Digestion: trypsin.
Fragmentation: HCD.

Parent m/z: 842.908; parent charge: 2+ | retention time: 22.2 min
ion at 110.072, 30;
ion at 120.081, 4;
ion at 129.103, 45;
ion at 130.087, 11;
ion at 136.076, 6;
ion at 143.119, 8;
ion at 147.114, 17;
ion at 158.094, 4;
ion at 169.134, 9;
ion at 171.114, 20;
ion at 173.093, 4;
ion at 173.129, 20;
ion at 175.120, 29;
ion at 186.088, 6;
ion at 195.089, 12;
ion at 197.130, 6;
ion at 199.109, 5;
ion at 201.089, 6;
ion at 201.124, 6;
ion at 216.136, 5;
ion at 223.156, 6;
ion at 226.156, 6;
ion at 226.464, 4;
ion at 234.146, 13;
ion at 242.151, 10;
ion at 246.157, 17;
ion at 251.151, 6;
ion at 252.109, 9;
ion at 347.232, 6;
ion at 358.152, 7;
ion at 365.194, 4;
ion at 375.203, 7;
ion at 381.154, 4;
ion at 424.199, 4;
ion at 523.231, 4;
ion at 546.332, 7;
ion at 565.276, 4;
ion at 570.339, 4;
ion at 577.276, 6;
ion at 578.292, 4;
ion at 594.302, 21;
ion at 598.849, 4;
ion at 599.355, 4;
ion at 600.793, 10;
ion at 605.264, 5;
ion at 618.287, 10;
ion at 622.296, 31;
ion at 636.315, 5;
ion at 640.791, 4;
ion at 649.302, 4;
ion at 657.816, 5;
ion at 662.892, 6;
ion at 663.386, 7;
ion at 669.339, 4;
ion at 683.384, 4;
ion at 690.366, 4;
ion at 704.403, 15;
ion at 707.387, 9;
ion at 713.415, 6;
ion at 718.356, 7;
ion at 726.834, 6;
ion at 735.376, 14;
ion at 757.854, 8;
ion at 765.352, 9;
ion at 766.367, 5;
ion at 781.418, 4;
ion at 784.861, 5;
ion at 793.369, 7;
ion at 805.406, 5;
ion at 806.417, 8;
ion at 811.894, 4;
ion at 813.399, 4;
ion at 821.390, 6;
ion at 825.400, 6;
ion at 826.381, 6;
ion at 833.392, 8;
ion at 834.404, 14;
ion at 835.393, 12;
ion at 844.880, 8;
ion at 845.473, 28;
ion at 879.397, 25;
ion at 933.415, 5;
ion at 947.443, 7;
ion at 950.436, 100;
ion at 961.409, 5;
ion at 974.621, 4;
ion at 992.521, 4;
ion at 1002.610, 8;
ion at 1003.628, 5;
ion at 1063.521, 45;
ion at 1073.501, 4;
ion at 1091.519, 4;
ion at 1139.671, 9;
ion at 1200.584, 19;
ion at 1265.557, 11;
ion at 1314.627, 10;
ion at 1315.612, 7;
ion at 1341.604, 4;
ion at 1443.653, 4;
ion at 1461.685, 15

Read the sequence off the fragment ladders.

The precursor at m/z 842.908 with charge 2+ has a neutral mass of 1683.801 Da.

The y ladder begins at 19.018 (water plus a proton) and is read from the C-terminus:
y1 175.120: +156.102 = R
y2 246.157: +71.037 = A
y3 375.203: +129.046 = E
y5 618.287: +243.084 = perhaps D + Q, or E + N, or G + W (order unknown)
y6 765.352: +147.065 = F
y7 879.397: +114.045 = N
y8 950.436: +71.039 = A
y9 1063.521: +113.085 = L/I
y10 1200.584: +137.063 = H
y11 1314.627: +114.043 = N
y12 1443.653: +129.026 = E
MH+ exceeds the last y ion by 241.16, corresponding to perhaps L/I + Q (order unknown)

Stepping through the b ions from the N-terminus, beginning from a proton (1.007):
b2 171.114: +170.107 = perhaps A + V, or G + L/I (order unknown)
b3 242.151: +71.037 = A
b? 622.296: +380.145 = a gap of unknown composition
b? 735.376: +113.080 = L/I
b? 806.417: +71.041 = A

Sequence with mass gaps: <gap 170.107>AENHLANF<gap 243.084>EAR. L stands for leucine or isoleucine, which have the same mass.

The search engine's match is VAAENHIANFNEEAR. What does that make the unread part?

Gap 170.107 -> VA (170.106)
Gap 243.084 -> NE (243.086)
Whole peptide: calculated 1683.796 Da, measured 1683.801.

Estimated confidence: very high, 99%
Assigned peaks: 175.12 is y1 +R | 246.16 is y2 +A | 375.20 is y3 +E | 618.29 is y5 +NE | 765.35 is y6 +F | 879.40 is y7 +N | 950.44 is y8 +A | 1063.52 is y9 +I | 1200.58 is y10 +H | 600.79 is y10²⁺ | 1314.63 is y11 +N | 657.82 is y11²⁺ | 1443.65 is y12 +E | 757.85 is y13²⁺ +A | 793.37 is y14²⁺ +A | 171.11 is b2 +VA | 242.15 is b3 +A | 622.30 is b6 +ENH | 735.38 is b7 +I | 806.42 is b8 +A | 158.09 is y1-NH3 | 933.42 is y8-NH3 | 649.30 is y11-NH3²⁺ | 784.86 is y14-NH3²⁺ | 605.26 is b6-NH3 | 718.36 is b7-NH3 | 143.12 is a2 | 594.30 is a6 | 707.39 is a7 | 173.09 is internal-AE-CO | 186.09 is internal-AN | 201.09 is internal-AE | 223.16 is internal-HI-CO | 251.15 is internal-HI | 252.11 is internal-NH | 365.19 is internal-NHI | 381.15 is internal-ENH | 110.07 is H immonium | 120.08 is F immonium